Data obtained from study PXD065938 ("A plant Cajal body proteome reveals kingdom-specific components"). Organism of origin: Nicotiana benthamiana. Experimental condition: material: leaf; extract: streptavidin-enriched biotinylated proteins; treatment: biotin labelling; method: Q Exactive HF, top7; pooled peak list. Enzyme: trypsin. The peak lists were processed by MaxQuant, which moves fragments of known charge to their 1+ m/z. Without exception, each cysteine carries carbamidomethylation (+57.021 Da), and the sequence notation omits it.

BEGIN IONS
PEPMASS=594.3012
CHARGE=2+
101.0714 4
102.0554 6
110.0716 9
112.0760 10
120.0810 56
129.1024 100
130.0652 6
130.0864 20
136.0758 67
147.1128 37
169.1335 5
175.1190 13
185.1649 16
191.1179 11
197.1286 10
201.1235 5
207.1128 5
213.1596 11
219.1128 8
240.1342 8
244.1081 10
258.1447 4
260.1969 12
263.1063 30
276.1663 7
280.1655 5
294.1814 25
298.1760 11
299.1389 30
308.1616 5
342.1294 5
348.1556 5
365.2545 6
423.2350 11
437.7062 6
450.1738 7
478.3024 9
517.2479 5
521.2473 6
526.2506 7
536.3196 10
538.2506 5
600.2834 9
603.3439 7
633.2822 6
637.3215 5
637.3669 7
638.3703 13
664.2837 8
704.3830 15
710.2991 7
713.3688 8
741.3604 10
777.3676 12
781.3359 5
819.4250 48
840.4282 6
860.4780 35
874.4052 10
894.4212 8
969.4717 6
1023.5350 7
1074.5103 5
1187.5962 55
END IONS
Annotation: imm. Q = 101.0714 | imm. E = 102.0554 | imm. F = 120.0810 | y1-18 = 129.1024 | y1-17 = 130.0864 | y1 = 147.1128 | y2 = 294.1814 | internal PED = 342.1294 | y4 = 478.3024 | b9^2+ = 521.2473 | internal PEDAL = 526.2506 | b6 = 710.2991 | b7 = 781.3359 | y7 = 819.4250 | b8 = 894.4212 | precursor = 1187.5962
Peptide call: (pyro)-QEKPEDALFK
Confidence: firm
Other candidates: n/a
Mods: cyclisation to pyroglutamate on the N-terminus | Monoisotopic mass: 1186.5870 Da | Precursor mass error: +0.7 ppm | Intensity explained: 43% | Bond coverage: 5 of 9 | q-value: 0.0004 | Order not fixed by the main ion series: Q1-K3, P4-D6